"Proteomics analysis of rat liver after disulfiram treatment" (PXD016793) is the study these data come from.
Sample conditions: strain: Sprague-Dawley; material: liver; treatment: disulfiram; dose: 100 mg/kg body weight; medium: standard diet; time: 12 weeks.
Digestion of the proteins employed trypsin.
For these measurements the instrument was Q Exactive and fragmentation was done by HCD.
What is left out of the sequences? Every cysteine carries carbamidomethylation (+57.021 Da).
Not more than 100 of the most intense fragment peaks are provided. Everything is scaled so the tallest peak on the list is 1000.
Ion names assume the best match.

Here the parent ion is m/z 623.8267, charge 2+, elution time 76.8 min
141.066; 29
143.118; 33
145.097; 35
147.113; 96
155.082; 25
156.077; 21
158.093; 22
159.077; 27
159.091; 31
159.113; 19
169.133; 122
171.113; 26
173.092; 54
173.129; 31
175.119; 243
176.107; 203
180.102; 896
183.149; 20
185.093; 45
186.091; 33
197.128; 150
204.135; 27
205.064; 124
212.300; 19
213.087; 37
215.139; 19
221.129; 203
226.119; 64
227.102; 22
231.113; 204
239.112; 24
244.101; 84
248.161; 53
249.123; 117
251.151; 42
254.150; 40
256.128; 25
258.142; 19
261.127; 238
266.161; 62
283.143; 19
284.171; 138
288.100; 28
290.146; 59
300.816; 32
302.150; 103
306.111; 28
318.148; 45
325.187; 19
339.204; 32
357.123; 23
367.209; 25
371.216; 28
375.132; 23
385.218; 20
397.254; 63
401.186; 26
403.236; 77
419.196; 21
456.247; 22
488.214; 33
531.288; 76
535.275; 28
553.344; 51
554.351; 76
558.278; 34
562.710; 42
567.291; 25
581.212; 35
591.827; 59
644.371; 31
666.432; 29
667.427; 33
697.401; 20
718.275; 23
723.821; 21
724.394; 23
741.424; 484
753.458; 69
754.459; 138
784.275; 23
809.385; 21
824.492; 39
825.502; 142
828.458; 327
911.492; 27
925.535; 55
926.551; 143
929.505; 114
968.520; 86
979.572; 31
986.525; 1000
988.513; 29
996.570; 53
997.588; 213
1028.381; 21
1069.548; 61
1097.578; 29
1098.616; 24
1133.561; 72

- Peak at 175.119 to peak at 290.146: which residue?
  Subtraction gives 115.027, which matches the residue mass of aspartate (D) (115.027).

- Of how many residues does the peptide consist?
  11 residues in total.

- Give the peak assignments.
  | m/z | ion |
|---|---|
| 175.119 | y1 |
| 290.146 | y2 |
| 531.288 | y4 |
| 644.371 | y5 |
| 741.424 | y6 |
| 371.216 | y6 2+ |
| 828.458 | y7 |
| 929.505 | y8 |
| 986.525 | y9 |
| 1133.561 | y10 |
| 261.127 | b2 |
| 318.148 | b3 |
| 419.196 | b4 |
| 158.093 | y1-NH3 |
| 385.218 | y3-H2O |
| 724.394 | y6-NH3 |
| 911.492 | y8-H2O |
| 456.247 | y8-H2O 2+ |
| 968.520 | y9-H2O |
| 558.278 | y10-H2O 2+ |
| 197.128 | b2-CH4SO |
| 254.150 | b3-CH4SO |
| 401.186 | b4-H2O |
| 488.214 | b5-H2O |
| 591.827 | parent-CH4SO 2+ |
| 288.100 | M[Oxidation]GT-H2O internal |
| 306.111 | M[Oxidation]GT internal |
| 339.204 | PLQ internal |

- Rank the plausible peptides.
  IM[Oxidation]GTSPLQIDR
How sure: 99%

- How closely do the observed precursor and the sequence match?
  The theoretical m/z is 623.8266, which gives an error of +0.1 ppm.

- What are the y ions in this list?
  y1, y2, y4, y5, y6, y7, y8, y9 and y10.

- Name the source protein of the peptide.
  Carbamoyl-phosphate synthase [ammonia], mitochondrial (Cps1, P07756), residues 1075 to 1085.